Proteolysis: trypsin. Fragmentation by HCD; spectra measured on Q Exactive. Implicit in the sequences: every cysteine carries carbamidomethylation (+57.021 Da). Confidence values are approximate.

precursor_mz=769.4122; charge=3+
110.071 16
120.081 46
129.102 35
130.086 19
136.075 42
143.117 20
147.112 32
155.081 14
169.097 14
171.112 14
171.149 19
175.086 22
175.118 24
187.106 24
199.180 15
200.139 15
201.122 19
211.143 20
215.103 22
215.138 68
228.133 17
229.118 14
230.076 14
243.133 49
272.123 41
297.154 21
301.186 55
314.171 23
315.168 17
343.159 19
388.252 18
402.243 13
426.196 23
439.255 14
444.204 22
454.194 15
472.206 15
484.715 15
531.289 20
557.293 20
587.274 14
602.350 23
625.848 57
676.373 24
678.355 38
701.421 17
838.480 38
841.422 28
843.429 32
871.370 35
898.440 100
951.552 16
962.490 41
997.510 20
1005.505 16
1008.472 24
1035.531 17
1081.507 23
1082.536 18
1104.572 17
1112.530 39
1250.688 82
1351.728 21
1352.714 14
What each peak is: 147.112 (y1+ +K), 388.252 (y4+ +AAV), 602.350 (y6+ +VD), 701.421 (y7+ +V), 838.480 (y8+ +H), 951.552 (y9+ +I), 1250.688 (y12+ +PAM), 625.848 (y12++), 1351.728 (y13+ +T), 676.373 (y13++), 243.133 (b2+ +IE), 472.206 (b5+ +GDG), 129.102 (y1-H2O+), 130.086 (y1-NH3+), 454.194 (b5-H2O+), 215.138 (a2+), 228.133 (internal-GIG), 230.076 (internal-GDG), 272.123 (internal-GVD), 314.171 (internal-VDV), 343.159 (internal-GDGI), 110.071 (immonium H)
Assignment: IEGDGIGVDVTPAMIHVVDAAVK, 90%
Modifications: none; Chemical formula: C101H168N26O33S; Bond coverage: 10 of 22; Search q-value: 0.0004; Residues whose order the peaks leave open: I1-E2, G3-G5, I6-V10, P12-M14, V18-D19, A20-V22